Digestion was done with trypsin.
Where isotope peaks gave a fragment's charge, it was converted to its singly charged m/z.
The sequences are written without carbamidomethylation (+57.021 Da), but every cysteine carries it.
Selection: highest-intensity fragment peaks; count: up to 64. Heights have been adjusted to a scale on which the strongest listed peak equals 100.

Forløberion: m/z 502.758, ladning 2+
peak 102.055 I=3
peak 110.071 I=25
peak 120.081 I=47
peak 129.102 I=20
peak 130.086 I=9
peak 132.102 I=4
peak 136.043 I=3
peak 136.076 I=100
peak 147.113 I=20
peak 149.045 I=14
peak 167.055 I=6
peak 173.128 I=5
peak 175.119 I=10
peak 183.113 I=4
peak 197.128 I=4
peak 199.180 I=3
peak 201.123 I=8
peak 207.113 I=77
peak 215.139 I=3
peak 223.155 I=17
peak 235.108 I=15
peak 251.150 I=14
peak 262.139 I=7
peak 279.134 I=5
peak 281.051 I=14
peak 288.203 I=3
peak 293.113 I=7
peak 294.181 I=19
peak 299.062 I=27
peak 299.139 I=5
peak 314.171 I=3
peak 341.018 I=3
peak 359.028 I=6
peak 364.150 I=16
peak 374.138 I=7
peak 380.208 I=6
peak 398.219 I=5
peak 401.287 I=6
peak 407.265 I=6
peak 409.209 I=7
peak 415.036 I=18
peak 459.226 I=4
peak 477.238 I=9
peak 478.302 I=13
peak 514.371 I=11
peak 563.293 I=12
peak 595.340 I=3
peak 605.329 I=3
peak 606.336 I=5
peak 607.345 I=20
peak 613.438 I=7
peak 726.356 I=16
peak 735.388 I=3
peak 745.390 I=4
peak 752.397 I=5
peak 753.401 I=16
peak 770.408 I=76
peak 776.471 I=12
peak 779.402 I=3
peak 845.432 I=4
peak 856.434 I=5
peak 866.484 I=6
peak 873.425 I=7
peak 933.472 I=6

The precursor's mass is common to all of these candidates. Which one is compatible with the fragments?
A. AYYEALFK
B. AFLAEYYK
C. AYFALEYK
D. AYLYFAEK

A, namely AYYEALFK. Matches (b and y ions) = 8 for A, 2 for B, 4 for C and 4 for D.

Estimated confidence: 99%
Ions assigned:
102.055  immonium E
120.081  immonium F
129.102  y1-H2O
130.086  y1-NH3
136.076  immonium Y
147.113  y1
207.113  a2
235.108  b2
293.113  int(YE)
294.181  y2
314.171  int(EAL)
364.150  int(YEA)
407.265  y3
477.238  int(YEAL)
478.302  y4
607.345  y5
752.397  y6-H2O
770.408  y6
933.472  y7